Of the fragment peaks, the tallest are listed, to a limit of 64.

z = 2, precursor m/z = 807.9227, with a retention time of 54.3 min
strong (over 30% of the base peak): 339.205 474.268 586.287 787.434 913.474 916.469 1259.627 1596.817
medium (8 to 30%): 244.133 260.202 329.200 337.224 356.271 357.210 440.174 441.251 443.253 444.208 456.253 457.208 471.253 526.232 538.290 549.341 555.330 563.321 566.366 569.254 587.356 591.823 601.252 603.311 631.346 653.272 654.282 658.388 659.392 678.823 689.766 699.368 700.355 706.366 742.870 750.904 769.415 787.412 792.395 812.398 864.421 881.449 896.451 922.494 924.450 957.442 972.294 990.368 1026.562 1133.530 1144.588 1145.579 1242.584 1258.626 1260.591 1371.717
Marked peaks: 474.268 (y4), 587.356 (y5), 658.388 (y6), 787.434 (y7), 916.469 (y8), 1144.588 (y10), 1258.626 (y11), 1371.717 (y12), 244.133 (b2), 357.210 (b3), 471.253 (b4), 586.287 (b5), 699.368 (b6), 957.442 (b8), 769.415 (y7-H2O), 339.205 (b3-H2O), 569.254 (b5-NH3)
Plausible peptides:
#1 N(deam)KLNDLEEALQQAK, 0.85
Calculated mass: 1613.8261 Da
Matched intensity: 36%
Cleavages seen: 9 of 13
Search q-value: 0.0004
Source protein: Keratin, type II cytoskeletal 2 epidermal (KRT2, P35908)
Taxon: Homo sapiens
Residues whose order the peaks leave open: N1-K2, Q11-K14

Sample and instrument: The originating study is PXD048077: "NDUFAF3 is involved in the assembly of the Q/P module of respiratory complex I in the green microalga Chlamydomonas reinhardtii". organism=Chlamydomonas reinhardtii. Sample conditions: material: purified mitochondria; extract: immunoprecipitation eluate. The protease used was trypsin. MS/MS acquired on Q Exactive.